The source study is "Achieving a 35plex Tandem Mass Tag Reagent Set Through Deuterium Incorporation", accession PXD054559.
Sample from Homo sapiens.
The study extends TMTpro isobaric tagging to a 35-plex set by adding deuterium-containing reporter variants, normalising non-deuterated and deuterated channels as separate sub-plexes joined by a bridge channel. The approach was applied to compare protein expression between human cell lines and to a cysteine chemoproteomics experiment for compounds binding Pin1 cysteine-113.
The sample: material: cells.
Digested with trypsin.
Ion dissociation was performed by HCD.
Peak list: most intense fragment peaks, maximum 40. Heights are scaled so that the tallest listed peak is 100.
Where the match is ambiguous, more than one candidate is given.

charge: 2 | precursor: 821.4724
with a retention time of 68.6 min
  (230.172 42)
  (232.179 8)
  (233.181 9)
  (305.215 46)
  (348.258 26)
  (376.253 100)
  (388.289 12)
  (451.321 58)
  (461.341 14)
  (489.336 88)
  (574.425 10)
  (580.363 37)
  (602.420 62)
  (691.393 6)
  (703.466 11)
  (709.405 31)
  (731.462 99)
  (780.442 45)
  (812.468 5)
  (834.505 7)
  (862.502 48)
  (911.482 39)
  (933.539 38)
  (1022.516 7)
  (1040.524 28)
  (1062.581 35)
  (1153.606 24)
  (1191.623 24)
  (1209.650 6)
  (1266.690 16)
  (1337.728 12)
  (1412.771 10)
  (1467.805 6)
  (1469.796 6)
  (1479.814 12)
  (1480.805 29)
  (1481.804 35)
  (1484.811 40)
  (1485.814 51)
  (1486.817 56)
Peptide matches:
1. (tmtpro)-ALLEMAEEK(tmtpro), probability 0.99
Theoretical neutral mass: 1640.9304 Da | Mass error: -0.1 ppm | Bond coverage: 8 of 8 | Source protein: Alpha-taxilin (TXLNA, P40222) | Residues: 442-450 | Protein's organism: Homo sapiens | Measured neutral mass: 1640.930 Da
Assigned peaks: 451.321 (y1), 580.363 (y2), 709.405 (y3), 780.442 (y4), 911.482 (y5), 1040.524 (y6), 1153.606 (y7), 1266.690 (y8), 376.253 (b1), 489.336 (b2), 602.420 (b3), 731.462 (b4), 862.502 (b5), 933.539 (b6), 1062.581 (b7), 1191.623 (b8), 691.393 (y3-H2O), 1022.516 (y6-H2O), 348.258 (a1), 461.341 (a2), 574.425 (a3), 703.466 (a4), 834.505 (a5), 812.468 (parent-H2O++), 305.215 (intact tag)